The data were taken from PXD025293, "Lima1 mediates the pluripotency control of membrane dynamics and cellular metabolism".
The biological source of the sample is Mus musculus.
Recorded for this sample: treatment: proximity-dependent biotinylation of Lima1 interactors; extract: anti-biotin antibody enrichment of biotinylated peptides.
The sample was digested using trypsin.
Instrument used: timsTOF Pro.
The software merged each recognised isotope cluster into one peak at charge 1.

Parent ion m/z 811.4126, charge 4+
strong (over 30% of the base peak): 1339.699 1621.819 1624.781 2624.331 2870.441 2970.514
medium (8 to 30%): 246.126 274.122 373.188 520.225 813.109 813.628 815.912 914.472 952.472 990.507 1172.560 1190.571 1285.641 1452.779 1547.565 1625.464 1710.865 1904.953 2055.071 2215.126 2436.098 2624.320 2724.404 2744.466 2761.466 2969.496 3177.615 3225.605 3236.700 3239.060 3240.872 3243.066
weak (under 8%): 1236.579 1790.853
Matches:
  C(cam)IVM(ox)VPQWGTHQTVHLPSQLPQHEYLK, probability 90%
Mods: carbamidomethylation on C1 and oxidation on M4; Elemental formula: C146H224N40O40S2; Calculated mass: 3241.6165 Da; Error: +1.5 ppm; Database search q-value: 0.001; Taxon: Mus musculus; Neutral mass: 3241.621 Da; Order taken from the database: C1-I2, P6-T10, H11-H15, P17-L20, P21-K27
Explained peaks:
m/z 246.126: a2
m/z 274.122: b2
m/z 373.188: b3
m/z 520.225: b4
m/z 914.472: y7
m/z 952.472: b16(2+)
m/z 990.507: y25(3+)
m/z 1339.699: y11
m/z 1452.779: y12
m/z 1621.819: parent(2+)
m/z 1790.853: b15
m/z 2055.071: y17
m/z 2624.331: y22
m/z 2870.441: y24
m/z 2969.496: y25